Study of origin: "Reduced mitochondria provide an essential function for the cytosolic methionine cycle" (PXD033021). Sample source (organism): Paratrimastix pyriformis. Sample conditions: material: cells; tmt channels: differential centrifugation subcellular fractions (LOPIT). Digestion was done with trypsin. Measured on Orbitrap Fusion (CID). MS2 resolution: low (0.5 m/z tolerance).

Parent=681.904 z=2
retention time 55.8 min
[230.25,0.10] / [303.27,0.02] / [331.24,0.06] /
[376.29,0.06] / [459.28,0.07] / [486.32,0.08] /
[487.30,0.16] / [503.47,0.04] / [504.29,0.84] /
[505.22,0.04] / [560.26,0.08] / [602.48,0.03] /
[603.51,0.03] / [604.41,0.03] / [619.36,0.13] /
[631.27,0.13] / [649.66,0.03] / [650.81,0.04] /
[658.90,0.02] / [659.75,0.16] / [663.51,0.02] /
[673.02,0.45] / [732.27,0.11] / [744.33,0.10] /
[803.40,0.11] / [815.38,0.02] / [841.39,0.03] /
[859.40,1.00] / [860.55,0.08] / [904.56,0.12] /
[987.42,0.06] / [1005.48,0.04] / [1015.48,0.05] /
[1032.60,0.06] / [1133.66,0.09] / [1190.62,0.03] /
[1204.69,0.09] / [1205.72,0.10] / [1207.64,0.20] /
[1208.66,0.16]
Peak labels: {"y_1": 376.29, "y_2": 504.29, "y_3": 619.36, "y_4": 732.27, "y_5": 803.40, "y_6": 904.56, "y_7": 1032.60, "b_1": 331.24, "b_2": 459.28, "b_3": 560.26, "b_4": 631.27, "b_5": 744.33, "b_6": 859.40, "b_7": 987.42, "y_2-H2O": 486.32, "y_2-NH3": 487.30, "y_3-NH3": 602.48, "y_7-NH3": 1015.48, "b_6-H2O": 841.39, "a_1": 303.27, "prec-H2O^2": 673.02, "y_2 isotope": 505.22, "b_6 isotope": 860.55}
Putative peptide: [TMT6plex]-TQTALDQK[TMT6plex]
Match confidence: 99%
Calculated monoisotopic mass: 1361.7920 Da; Matched intensity: 76%; Protein match: E3 ubiquitin-protein ligase HECTD1 (PAPYR_9172, A0ABQ8UEP8); Location: 315-322; Organism: Paratrimastix pyriformis